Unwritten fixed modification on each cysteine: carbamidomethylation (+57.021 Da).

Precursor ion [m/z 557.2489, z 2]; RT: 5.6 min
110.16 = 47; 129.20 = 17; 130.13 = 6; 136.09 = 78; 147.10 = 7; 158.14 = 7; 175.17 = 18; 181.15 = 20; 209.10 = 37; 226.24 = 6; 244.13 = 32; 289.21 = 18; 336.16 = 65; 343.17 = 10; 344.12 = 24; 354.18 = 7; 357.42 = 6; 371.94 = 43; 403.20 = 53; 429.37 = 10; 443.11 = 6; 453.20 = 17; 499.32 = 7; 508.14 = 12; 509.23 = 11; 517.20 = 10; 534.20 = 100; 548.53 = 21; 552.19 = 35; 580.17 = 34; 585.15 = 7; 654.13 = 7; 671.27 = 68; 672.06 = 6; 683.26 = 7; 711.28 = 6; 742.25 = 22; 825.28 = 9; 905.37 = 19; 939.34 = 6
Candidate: (pyro)-QPYAHMNGGR
ID confidence: 99%
Formula: C47H68N16O14S | Calculated mass: 1112.4822 Da | Bond coverage: 7 of 9 | Stretches of unproven order: Q1-P2
Assignments: {"110.16": "Imm-H", "136.09": "Imm-Y", "158.14": "y1-NH3", "175.17": "y1", "181.15": "a2", "209.10": "b2", "289.21": "y3", "336.16": "y6^2+", "344.12": "a3", "354.18": "b3-H2O", "371.94": "y7^2+ or b3", "403.20": "y4", "443.11": "b4", "453.20": "y8^2+", "517.20": "y5-NH3", "534.20": "y5", "548.53": "p-H2O^2+", "580.17": "b5", "671.27": "y6", "683.26": "a6", "711.28": "b6", "742.25": "y7", "825.28": "b7", "905.37": "y8", "939.34": "b9"}

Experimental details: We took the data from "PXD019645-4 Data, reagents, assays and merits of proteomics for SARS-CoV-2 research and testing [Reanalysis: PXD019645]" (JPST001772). Enzyme used for proteolysis: trypsin. The experiment used Orbitrap Fusion Lumos as its mass spectrometer. Fragment masses are of low resolution, good to about 0.5 m/z.